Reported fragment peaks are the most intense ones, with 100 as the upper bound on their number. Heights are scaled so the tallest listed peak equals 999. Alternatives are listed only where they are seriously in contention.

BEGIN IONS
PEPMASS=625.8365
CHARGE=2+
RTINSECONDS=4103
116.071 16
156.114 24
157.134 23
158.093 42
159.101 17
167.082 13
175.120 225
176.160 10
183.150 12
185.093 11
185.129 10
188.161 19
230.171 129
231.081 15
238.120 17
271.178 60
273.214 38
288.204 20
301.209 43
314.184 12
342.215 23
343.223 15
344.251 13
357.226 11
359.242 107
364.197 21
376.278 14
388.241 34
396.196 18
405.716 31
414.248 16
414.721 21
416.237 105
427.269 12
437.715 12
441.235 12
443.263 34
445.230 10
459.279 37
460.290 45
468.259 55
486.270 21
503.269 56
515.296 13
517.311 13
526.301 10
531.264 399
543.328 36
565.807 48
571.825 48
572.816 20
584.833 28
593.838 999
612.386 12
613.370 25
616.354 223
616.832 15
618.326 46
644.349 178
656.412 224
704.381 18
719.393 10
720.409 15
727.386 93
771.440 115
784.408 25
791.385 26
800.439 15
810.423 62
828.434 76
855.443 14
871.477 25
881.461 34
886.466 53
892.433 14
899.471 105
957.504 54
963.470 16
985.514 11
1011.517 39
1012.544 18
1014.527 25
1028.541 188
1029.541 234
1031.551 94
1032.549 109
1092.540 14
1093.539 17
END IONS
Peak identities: y1 = 175.120, y2 = 288.204, y3 = 359.242, y4 = 460.290, y6 = 720.409, b1 = 301.209, b2 = 416.237, b3 = 531.264, b4 = 644.349, b5 = 791.385, b6 = 892.433, b7 = 963.470, y1-NH3 = 158.093, y2-NH3 = 271.178, y3-NH3 = 342.215, y4-NH3 = 443.263, y5-CH4SO = 543.328, y6-CH4SO = 656.412, y7-CH4SO = 771.440, y8-CH4SO = 886.466, b5-CH4SO = 727.386, b6-CH4SO = 828.434, b7-CH4SO = 899.471, a1 = 273.214, a2 = 388.241, a3 = 503.269, a4 = 616.354, p-CH4SO 2+ = 593.838, p-H2O 2+ = 616.832, whole tag = 230.171
Best candidate: [+229.1629]-ADDIM[+15.9949]TAIR, probability 0.99
Modifications: a TMT 6/10/11-plex tag on the N-terminus and oxidation on M5 | Elemental formula: C49[13C]4H92N13[15N]O18S | Matched intensity: 67% | Backbone bonds with an ion: 8 of 8 | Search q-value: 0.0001 | Source protein: Amidohydrolase (Dhaf_1389, B8G2C7) | Location: 232-240 | Species: Desulfitobacterium hafniense | Neutral mass: 1249.658 Da | Order not fixed by the main ion series: none

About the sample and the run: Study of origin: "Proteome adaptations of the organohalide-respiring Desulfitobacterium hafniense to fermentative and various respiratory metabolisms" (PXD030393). Taxonomy: Desulfitobacterium hafniense DCB-2. Sample details: strain: DCB-2; material: cells; extract: OFF-Gel peptide fraction; fraction: 01. The digesting enzyme was trypsin. Measured on Orbitrap Fusion Lumos (HCD).